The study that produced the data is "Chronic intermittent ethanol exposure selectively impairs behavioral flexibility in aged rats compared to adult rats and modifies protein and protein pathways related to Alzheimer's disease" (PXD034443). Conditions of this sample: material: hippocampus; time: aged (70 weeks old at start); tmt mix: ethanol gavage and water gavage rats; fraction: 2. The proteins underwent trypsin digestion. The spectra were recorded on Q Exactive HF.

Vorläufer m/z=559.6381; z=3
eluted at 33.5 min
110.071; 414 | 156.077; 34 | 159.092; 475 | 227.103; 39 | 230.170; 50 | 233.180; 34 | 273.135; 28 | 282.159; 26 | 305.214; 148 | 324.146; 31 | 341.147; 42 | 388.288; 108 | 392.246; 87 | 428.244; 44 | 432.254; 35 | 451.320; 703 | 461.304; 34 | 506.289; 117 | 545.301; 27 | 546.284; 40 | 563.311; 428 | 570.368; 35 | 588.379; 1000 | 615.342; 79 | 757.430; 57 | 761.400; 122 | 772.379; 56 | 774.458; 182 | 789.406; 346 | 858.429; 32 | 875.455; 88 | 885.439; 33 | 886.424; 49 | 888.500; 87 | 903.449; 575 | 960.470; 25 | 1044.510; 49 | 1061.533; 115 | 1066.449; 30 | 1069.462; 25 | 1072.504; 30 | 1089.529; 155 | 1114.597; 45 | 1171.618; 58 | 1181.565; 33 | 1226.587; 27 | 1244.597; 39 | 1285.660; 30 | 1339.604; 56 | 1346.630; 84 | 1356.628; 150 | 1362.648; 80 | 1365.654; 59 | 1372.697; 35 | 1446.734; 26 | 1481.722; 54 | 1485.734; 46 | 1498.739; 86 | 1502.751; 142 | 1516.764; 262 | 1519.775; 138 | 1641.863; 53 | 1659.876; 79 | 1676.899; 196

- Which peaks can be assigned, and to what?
  451.320 (y1 +K(tmtpro)); 588.379 (y2 +H); 774.458 (y3 +W); 888.500 (y4 +N); 1114.597 (y6 +PE); 1171.618 (y7 +G); 1285.660 (y8 +N); 392.246 (b1 +(tmtpro)-S); 506.289 (b2 +N); 563.311 (b3 +G); 789.406 (b5 +PE); 903.449 (b6 +N); 1089.529 (b7 +W); 1226.587 (b8 +H); 570.368 (y2-H2O); 757.430 (y3-NH3); 545.301 (b3-H2O); 546.284 (b3-NH3); 772.379 (b5-NH3); 885.439 (b6-H2O); 886.424 (b6-NH3); 1072.504 (b7-NH3); 875.455 (a6); 1061.533 (a7); 1676.899 (prec); 227.103 (PE internal); 324.146 (WH internal); 341.147 (PEN internal); 110.071 (H immonium); 159.092 (W immonium); 305.214 (tag ion)

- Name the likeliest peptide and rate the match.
  (tmtpro)-SNGPENWHK(tmtpro)
Reliability: confident